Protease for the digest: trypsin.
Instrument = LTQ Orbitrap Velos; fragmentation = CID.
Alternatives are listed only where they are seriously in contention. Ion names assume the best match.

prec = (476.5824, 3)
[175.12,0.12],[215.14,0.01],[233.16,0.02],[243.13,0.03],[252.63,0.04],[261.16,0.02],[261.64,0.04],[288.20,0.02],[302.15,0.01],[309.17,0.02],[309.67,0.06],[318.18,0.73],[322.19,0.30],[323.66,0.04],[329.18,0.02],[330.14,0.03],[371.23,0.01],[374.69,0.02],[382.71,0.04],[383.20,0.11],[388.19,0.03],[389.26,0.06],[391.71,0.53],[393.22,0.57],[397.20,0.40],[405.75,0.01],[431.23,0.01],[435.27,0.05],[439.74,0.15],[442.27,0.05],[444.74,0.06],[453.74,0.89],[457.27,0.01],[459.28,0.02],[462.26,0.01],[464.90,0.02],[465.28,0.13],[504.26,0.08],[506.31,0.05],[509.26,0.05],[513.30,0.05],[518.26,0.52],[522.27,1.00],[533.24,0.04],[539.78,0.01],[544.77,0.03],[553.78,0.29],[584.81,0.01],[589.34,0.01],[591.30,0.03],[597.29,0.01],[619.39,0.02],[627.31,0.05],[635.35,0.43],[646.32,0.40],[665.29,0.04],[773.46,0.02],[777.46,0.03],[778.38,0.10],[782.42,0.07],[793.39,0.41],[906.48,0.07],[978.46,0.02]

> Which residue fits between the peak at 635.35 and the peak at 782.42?
The gap comes to 147.07. The residue that fits is phenylalanine (F), residue mass 147.07.

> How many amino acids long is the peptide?
Number of residues: 12.

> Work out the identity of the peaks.
y1 175.12 | y2 322.19 | y3 393.22 | y4 522.27 | y4++ 261.64 | y5 635.35 | y5++ 318.18 | y6 782.42 | y6++ 391.71 | b5 533.24 | b6 646.32 | b6++ 323.66 | b7 793.39 | b7++ 397.20 | b8 906.48 | b8++ 453.74 | b9++ 518.26 | b10++ 553.78 | b11++ 627.31 | y4-H2O++ 252.63 | y5-H2O++ 309.17 | y5-NH3++ 309.67 | y6-H2O++ 382.71 | y6-NH3++ 383.20 | y7-NH3++ 439.74 | b7-H2O++ 388.19 | b8-H2O++ 444.74 | b9-H2O++ 509.26 | b10-H2O++ 544.77 | internal LE-CO 215.14 | internal LF-CO 233.16 | internal LE 243.13 | internal LF 261.16

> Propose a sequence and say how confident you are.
{"KMTDGLFLEAFR": "confident"}

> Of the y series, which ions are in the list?
y1, y2, y3, y4, y5 and y6.

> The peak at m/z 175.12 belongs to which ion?
Assignment for m/z 175.12: y1, i.e. the last residue (R), charge 1+.

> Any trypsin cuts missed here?
1, namely after K1.